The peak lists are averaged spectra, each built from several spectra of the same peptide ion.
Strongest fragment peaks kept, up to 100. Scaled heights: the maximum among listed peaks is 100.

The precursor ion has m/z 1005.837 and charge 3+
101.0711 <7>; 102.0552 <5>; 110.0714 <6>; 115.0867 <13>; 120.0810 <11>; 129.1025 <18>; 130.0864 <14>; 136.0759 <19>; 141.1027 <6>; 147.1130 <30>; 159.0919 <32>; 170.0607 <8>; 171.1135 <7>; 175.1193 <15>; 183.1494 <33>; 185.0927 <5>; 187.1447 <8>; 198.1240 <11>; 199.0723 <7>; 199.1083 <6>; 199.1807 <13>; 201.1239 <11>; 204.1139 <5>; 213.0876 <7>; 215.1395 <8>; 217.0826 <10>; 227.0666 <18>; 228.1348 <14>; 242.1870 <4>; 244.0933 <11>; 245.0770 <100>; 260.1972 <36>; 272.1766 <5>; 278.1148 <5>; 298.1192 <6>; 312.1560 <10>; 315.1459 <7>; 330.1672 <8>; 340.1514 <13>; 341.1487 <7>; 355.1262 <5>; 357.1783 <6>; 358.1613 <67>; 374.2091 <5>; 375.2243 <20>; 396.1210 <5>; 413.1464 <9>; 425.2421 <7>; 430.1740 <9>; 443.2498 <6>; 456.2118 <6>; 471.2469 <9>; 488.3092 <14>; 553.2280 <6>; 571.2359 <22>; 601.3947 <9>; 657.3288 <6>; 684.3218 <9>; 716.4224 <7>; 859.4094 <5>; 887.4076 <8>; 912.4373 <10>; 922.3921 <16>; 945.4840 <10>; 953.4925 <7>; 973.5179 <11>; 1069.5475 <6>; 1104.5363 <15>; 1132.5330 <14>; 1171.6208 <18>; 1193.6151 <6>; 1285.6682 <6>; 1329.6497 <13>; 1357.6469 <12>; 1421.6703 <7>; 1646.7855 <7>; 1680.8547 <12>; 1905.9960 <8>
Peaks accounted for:
147.1130  y1
260.1972  y2
375.2243  y3
488.3092  y4
601.3947  y5
716.4224  y6
973.5179  y8
1171.6208  y10
1285.6682  y11
245.0770  b2
358.1613  b3
471.2469  b4
657.3288  b5
922.3921  b7
1132.5330  b9
1357.6469  b11
129.1025  y1-18
130.0864  y1-17
242.1870  y2-18
227.0666  b2-18
340.1514  b3-18
102.0552  a1
217.0826  a2
330.1672  a3
443.2498  a4
1104.5363  a9
1329.6497  a11
171.1135  internal-PT-28
199.1083  internal-PT
244.0933  internal-QD
278.1148  internal-YN
315.1459  internal-WQ
357.1783  internal-QDI
374.2091  internal-PIY
456.2118  internal-PTEQ
571.2359  internal-PTEQD
684.3218  internal-PTEQDI
101.0711  imm. Q
136.0759  imm. Y
159.0919  imm. W
341.1487  b3-18 isotope
Best match: EDLIWQDPLPQPIYNPTEQDIIDLK and a sodium ion in place of a proton (+21.982 Da), position not fixed by the fragments
Posterior probability: 0.99
Protein's organism: Escherichia coli

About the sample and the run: Organism(s): Escherichia coli. MS2 fragmentation method: HCD.